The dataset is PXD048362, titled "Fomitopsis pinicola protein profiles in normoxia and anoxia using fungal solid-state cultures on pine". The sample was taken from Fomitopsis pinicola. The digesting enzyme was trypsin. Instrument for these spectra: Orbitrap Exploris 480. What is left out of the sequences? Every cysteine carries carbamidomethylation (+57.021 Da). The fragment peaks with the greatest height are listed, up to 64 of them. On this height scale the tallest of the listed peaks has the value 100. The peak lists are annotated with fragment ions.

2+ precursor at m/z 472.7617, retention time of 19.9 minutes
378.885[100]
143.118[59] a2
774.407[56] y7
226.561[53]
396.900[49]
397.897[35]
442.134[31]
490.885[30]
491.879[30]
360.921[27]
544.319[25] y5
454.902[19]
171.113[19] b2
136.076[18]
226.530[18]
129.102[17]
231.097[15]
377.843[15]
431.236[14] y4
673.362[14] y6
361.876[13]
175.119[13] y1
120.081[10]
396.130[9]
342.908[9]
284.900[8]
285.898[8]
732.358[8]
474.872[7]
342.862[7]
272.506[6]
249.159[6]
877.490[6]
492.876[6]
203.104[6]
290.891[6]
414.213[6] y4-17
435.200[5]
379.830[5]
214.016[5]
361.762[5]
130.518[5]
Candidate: AVTELNAAR
ID confidence: very high, 99%
Also possible: none close
Modifications: none; Elemental formula: C39H69N13O14; Theoretical neutral mass: 943.5087 Da; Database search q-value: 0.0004; Measured neutral mass: 943.509 Da